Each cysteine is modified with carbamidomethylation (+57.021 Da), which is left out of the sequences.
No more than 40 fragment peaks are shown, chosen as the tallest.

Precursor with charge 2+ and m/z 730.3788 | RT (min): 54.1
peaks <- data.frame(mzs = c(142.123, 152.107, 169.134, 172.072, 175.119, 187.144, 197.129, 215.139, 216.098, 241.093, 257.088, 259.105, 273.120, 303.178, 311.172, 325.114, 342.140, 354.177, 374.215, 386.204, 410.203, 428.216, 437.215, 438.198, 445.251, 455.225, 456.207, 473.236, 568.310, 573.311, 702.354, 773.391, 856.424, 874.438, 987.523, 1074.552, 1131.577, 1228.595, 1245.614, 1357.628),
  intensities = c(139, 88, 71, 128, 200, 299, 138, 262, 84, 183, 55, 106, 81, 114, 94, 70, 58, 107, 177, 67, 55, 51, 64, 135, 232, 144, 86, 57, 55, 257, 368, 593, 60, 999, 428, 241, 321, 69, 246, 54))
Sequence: LTNGSLTAEQAAQR
Estimated probability: 0.99
Not ruled out: none in contention
Mods: none; Calculated monoisotopic mass: 1458.7427 Da; Error: +0.3 ppm; Intensity explained: 87%; Bonds covered: 12 of 13; Order not fixed by the main ion series: L1-T2
Explained peaks:
y1: 175.12
y2: 303.18
y3: 374.22
y4: 445.25
y5: 573.31
y6: 702.35
y7: 773.39
y8: 874.44
y9: 987.52
y10: 1074.55
y11: 1131.58
y12: 1245.61
b2: 215.14
b4: 386.20
b5: 473.24
y8-H2O: 856.42
y12-NH3: 1228.60
b2-H2O: 197.13
b3-H2O: 311.17
b5-H2O: 455.23
b5-NH3: 456.21
b6-H2O: 568.31
a2: 187.14
int(NG): 172.07
int(TN): 216.10
int(NGS-H2O): 241.09
int(NGS): 259.11
int(TNG): 273.12

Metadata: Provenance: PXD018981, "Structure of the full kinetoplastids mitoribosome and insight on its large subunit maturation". The study's record names Leishmania tarentolae and Trypanosoma cruzi cruzi. Protein cleavage by trypsin. Acquired on Q Exactive.